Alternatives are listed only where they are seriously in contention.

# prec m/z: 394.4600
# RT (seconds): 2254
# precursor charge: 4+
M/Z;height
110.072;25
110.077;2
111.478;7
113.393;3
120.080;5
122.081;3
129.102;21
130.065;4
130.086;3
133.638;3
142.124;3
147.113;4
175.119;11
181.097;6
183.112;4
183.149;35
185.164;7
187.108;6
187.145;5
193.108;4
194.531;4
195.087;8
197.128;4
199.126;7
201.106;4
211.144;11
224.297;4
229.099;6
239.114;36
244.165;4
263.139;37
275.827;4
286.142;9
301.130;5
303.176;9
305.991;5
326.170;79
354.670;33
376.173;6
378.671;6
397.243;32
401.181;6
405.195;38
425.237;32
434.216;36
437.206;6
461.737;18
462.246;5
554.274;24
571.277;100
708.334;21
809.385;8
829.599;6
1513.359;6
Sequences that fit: {"PIDVQ(+0.98)VITHHMQR": "45%", "PIDVQVITHHMQR via the M+1 peak": "40%"}
From protein: Actin-related protein 3 (ACTR3, P61158) | Protein positions: 362-374 | Taxon: Homo sapiens
Identified fragments for the leading candidate: 175.12 is y1, 303.18 is y2, 434.22 is y3, 571.28 is y4, 286.14 is y4^2+, 708.33 is y5, 354.67 is y5^2+, 809.39 is y6, 405.20 is y6^2+, 461.74 is y7^2+, 211.14 is b2, 326.17 is b3, 425.24 is b4, 554.27 is b5, 183.15 is a2, 397.24 is a4, 239.11 is int TH, 376.17 is int THH, 110.07 is imm. H

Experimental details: Sample species: Homo sapiens. For digestion, trypsin was used. Fragmentation was done with HCD.